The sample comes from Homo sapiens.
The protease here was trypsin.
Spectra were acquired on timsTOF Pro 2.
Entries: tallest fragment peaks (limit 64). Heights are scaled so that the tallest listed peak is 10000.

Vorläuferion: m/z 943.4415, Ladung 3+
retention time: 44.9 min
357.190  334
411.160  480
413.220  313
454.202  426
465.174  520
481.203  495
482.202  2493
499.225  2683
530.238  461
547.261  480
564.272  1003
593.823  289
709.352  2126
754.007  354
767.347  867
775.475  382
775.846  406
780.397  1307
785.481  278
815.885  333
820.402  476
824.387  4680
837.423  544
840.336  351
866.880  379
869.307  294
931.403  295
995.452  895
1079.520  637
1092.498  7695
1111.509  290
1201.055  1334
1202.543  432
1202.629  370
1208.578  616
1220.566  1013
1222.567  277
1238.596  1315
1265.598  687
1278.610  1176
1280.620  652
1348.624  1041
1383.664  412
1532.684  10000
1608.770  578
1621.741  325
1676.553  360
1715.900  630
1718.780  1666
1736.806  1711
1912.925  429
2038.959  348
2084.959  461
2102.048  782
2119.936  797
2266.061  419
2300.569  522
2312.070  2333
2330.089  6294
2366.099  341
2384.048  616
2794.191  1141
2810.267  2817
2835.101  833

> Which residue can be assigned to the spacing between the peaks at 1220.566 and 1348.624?
Peak-to-peak difference 128.058; matches glutamine (Q), residue mass 128.059.

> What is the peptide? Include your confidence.
GNQGAAPIQNQQAW[Oxidation]QQPGNPYSSSQR
Reliability: strong, 90%
Next best: -

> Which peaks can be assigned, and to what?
[(411.160, "b(5)-NH3"), (482.202, "b(6)-NH3"), (499.225, "b(6)"), (530.238, "int QQAW[Oxidation]"), (564.272, "y(5)"), (709.352, "b(8)"), (767.347, "y(13)-NH3 2+"), (775.846, "y(13) 2+"), (820.402, "b(9)-NH3"), (824.387, "y(7)"), (837.423, "b(9)"), (866.880, "y(15)-NH3 2+"), (995.452, "y(9)"), (1079.520, "b(11)"), (1092.498, "y(10)"), (1201.055, "y(21) 2+"), (1202.543, "y(11)-H2O"), (1220.566, "y(11)"), (1278.610, "b(13)"), (1348.624, "y(12)"), (1532.684, "y(13)-H2O"), (1608.770, "b(15)"), (1621.741, "y(14)"), (1718.780, "b(16)-H2O"), (1736.806, "b(16)"), (2084.959, "b(20)-NH3"), (2119.936, "y(18)"), (2312.070, "y(20)-H2O"), (2330.089, "y(20)")]

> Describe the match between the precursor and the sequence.
Theory gives m/z 943.4414; the error is then +0.2 ppm.

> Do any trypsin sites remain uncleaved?
It has none.

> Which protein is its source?
Cysteine-rich tail protein 1 (CYSRT1, A8MQ03), residues 71 to 96.